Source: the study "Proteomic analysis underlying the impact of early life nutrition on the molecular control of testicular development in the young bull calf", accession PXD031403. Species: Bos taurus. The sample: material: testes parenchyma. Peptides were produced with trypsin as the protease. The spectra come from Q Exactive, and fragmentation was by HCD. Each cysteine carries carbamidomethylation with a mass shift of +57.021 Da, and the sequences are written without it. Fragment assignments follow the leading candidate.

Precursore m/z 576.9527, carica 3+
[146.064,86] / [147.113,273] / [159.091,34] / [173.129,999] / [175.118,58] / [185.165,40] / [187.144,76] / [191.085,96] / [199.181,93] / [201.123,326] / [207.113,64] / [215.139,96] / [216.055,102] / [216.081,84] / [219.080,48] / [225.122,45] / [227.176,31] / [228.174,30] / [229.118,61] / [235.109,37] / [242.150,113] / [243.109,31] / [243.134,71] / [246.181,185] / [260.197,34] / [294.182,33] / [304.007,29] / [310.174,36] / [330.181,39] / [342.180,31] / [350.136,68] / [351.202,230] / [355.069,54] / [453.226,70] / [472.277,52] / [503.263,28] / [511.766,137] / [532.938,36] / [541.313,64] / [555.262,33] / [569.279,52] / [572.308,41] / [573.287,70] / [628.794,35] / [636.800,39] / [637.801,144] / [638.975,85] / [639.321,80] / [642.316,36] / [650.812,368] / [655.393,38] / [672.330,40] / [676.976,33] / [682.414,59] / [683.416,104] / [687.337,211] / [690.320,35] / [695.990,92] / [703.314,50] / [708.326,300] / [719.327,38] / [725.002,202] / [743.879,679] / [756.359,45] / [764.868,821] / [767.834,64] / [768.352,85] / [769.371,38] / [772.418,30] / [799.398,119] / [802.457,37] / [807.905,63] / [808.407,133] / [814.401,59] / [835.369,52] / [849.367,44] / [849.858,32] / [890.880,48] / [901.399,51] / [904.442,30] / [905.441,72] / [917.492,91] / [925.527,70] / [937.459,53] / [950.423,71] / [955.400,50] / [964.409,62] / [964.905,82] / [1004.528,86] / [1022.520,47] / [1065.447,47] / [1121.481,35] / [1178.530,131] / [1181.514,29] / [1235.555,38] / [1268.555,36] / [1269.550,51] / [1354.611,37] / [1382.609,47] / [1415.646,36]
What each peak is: y(1) at 147.113; a(2) at 173.129; b(2) at 201.123; y(2) at 294.182; y(3) at 351.202; y(9)++ at 511.766; y(10)++ at 569.279; y(11)++ at 650.812; y(12)++ at 708.326; y(13)-NH3++ at 756.359; y(13)++ at 764.868; y(14)++ at 814.401; y(9) at 1022.520; y(12) at 1415.646
Sequences that fit:
1. TVIDYN[+0.9840]GERTLDGFK - 99%
Modifications: deamidation on N6; Molecular formula: C76H117N19O27; Mass error: -0.2 ppm; Cleavages seen: 9 of 14; Source protein: Protein disulfide-isomerase (P4HB, P05307); Residues: 455-469; Taxon: Bos taurus; Order not fixed by the main ion series: G7-D12